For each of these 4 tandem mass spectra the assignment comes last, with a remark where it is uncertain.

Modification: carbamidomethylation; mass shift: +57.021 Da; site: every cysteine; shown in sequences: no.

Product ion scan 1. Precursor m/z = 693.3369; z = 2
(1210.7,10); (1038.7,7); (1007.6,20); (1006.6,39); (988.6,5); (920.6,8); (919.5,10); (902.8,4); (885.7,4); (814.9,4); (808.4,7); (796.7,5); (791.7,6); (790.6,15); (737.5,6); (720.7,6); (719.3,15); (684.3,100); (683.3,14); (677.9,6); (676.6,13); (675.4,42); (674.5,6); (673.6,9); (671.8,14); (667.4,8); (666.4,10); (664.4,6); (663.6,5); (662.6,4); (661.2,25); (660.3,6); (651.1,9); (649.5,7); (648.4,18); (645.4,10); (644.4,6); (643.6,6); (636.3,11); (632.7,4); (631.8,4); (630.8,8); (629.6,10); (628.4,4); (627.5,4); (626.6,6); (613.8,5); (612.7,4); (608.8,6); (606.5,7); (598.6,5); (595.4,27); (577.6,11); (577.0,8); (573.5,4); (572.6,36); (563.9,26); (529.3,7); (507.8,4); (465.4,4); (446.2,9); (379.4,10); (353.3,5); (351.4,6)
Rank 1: IGAHSEAAAMVGDR as its M+1 isotope [0.99]
Interpreted peaks:
379.4	b4+
446.2	y4+
572.6	y11++
595.4	b6+
636.3	y13++
648.4	y6+
649.5	y6+ iso1
666.4	b7+
684.3	precursor-H2O++
719.3	y7+
737.5	b8+
790.6	y8+
791.7	y8+ iso1
808.4	b9+
919.5	y9+
988.6	y10-H2O+
1006.6	y10+
1007.6	y10+ iso1
1038.7	b11+
1210.7	b13+

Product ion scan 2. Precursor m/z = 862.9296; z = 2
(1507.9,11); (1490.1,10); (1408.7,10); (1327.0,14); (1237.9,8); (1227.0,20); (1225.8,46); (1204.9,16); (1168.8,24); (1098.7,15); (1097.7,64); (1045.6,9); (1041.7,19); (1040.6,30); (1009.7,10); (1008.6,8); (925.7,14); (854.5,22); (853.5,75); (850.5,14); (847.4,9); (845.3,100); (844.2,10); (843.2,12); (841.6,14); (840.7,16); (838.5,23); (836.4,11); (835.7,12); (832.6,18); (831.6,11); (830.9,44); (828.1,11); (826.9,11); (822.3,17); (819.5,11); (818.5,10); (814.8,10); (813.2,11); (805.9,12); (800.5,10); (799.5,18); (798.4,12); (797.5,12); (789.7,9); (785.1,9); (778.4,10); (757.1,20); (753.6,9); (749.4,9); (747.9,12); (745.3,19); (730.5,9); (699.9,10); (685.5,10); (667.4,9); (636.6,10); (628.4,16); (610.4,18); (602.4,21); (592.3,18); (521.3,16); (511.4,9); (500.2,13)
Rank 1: LVN[Deamidated]ATGAGDSM[Oxidation]VAGFVAK [0.90]
Interpreted peaks:
500.2	b5+
521.3	y5+
592.3	y6+
610.4	b7-H2O+
628.4	b7+
667.4	b8-H2O+
685.5	b8+
757.1	y16++
838.5	y8+
853.5	precursor-H2O++
925.7	y9+
1040.6	y10+
1041.7	y10+ iso1
1097.7	y11+
1098.7	y11+ iso1
1168.8	y12+
1225.8	y13+
1408.7	b15+
1507.9	b16+

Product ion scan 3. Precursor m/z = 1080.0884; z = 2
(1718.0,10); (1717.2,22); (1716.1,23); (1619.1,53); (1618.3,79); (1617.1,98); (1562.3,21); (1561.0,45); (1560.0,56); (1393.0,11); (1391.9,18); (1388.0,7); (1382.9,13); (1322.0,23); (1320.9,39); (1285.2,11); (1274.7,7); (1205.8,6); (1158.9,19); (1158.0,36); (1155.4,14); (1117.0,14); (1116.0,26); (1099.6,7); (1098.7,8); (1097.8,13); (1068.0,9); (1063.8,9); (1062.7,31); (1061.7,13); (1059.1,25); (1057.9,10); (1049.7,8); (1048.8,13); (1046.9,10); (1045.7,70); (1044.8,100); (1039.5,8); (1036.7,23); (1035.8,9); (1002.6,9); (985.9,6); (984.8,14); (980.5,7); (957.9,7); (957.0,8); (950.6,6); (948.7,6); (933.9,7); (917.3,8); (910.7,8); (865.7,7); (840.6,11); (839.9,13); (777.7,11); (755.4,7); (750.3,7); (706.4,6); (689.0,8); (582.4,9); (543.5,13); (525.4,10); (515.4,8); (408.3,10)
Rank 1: AQ[Deamidated]GSVVGPAAYIPAVAGFLLEK [0.75] or another sequence or form [0.25]
Interpreted peaks:
515.4	a6+
525.4	b6-H2O+
543.5	b6+
582.4	b7-H2O+
777.7	y7+
980.5	y20++
1002.6	b11+
1035.8	y21-H2O++
1044.8	y10+
1045.7	y10+ iso1
1158.0	y11+
1158.9	y11+ iso1
1320.9	y12+
1322.0	y12+ iso1
1382.9	b15+
1391.9	y13+
1393.0	y13+ iso1
1560.0	y15+
1561.0	y15+ iso1
1617.1	y16+
1716.1	y17+
1717.2	y17+ iso1

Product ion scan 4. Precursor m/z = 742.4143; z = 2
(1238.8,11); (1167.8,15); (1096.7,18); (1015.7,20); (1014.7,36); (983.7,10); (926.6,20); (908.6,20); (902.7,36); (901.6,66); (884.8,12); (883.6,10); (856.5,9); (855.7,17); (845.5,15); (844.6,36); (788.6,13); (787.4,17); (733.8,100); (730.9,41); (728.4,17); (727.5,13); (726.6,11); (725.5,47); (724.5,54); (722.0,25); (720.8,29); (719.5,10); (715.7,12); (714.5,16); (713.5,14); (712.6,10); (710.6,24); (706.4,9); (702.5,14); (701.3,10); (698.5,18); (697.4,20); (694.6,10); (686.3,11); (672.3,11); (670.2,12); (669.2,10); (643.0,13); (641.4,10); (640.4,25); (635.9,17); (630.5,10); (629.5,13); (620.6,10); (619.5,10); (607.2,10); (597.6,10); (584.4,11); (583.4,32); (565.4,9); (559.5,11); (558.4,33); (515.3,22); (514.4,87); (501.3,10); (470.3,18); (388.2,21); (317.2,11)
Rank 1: GN[Deamidated]VVVLGGGTAGLAAAR [0.90]
Interpreted peaks:
317.2	y3+
388.2	y4+
470.3	b5+
501.3	y5+
558.4	y6+
559.5	y6+ iso1
565.4	b6-H2O+
583.4	b6+
584.4	b6+ iso1
607.2	y14++
629.5	y7+
640.4	b7+
641.4	b7+ iso1
697.4	b8+
713.5	y8-NH3+
733.8	precursor-H2O++
787.4	y9+
844.6	y10+
845.5	y10+ iso1
855.7	b10+
856.5	b10+ iso1
901.6	y11+
902.7	y11+ iso1
908.6	b11-H2O+
926.6	b11+
983.7	b12+
1014.7	y12+
1015.7	y12+ iso1
1096.7	b13+ or y13-NH3+
1167.8	b14+
1238.8	b15+

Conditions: The sample: organism: Homo sapiens; material: ancient dental calculus; protein fraction: insoluble (GuHCl). The proteins underwent trypsin digestion. The fragment scans are low resolution (about ±0.5 m/z).